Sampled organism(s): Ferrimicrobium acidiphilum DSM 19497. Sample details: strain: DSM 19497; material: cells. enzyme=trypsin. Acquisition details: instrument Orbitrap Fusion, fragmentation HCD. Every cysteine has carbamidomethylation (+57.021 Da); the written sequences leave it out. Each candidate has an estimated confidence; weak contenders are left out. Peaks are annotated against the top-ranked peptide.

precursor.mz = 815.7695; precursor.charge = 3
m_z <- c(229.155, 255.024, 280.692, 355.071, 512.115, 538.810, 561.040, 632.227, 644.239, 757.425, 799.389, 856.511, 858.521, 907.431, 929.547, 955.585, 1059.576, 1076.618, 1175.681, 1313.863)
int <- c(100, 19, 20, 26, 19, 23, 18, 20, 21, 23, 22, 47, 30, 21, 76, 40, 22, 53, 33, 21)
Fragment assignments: 229.155: y(2) | 858.521: b(7) | 929.547: b(8) | 1059.576: b(9)-17 | 1076.618: b(9) | 1175.681: b(10)
Potential peptides: {"VLLQLYQAFVEGDADLVEVNPL": "weak"}